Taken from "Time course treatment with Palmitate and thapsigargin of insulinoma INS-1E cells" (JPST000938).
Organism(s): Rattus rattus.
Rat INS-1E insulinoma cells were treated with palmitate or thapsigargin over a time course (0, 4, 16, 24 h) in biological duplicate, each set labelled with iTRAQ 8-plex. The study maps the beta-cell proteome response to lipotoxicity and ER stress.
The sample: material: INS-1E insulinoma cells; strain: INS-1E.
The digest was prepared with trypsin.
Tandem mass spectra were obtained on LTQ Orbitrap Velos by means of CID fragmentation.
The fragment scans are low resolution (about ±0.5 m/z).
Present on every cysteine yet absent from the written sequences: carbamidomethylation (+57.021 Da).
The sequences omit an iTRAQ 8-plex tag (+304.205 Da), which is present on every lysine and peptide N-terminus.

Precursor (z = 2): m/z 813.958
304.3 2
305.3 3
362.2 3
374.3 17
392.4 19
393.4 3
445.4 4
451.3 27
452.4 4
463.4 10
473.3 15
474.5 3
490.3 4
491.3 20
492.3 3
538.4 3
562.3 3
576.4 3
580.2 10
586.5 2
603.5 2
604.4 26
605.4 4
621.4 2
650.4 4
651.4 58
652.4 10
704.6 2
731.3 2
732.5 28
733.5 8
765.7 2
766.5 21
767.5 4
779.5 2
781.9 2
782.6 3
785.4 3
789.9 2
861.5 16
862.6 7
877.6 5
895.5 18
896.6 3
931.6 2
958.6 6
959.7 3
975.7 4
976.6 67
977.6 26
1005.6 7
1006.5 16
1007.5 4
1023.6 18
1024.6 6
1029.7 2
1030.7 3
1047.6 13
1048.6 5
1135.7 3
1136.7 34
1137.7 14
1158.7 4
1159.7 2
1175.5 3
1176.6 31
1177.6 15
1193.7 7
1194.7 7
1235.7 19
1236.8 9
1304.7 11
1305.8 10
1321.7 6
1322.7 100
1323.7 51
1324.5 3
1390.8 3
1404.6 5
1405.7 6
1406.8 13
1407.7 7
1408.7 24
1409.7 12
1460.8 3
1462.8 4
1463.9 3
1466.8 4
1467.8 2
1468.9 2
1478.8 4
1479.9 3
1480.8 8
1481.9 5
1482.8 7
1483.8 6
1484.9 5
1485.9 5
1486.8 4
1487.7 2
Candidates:
- SVLQEDAEK | firm, 99%
Calculated monoisotopic mass: 1625.9086 Da; Intensity explained: 59%; From protein: Rab GTPase-binding effector protein 1 (Rabep1, O35550); Location: 246-254; Measured neutral mass: 1625.901 Da; Order not shown by the fragments: none
Assigned peaks:
451.3 y1 +K
651.4 y3 +AE
766.5 y4 +D
895.5 y5 +E
1023.6 y6 +Q
1136.7 y7 +L
1235.7 y8 +V
392.4 b1 +S
491.3 b2 +V
604.4 b3 +L
732.5 b4 +Q
861.5 b5 +E
976.6 b6 +D
1047.6 b7 +A
1176.6 b8 +E
1005.6 y6-H2O
1006.5 y6-NH3
473.3 b2-H2O
586.5 b3-H2O
958.6 b6-H2O
1029.7 b7-H2O
1030.7 b7-NH3
1158.7 b8-H2O
463.4 a2
576.4 a3
393.4 b1 M+1
452.4 y1 M+1
474.5 b2-H2O M+1
492.3 b2 M+1
605.4 b3 M+1
652.4 y3 M+1
733.5 b4 M+1
767.5 y4 M+1
862.6 b5 M+1
896.6 y5 M+1
977.6 b6 M+1
1007.5 y6-NH3 M+1
1024.6 y6 M+1
1048.6 b7 M+1
1137.7 y7 M+1
1177.6 b8 M+1
1236.8 y8 M+1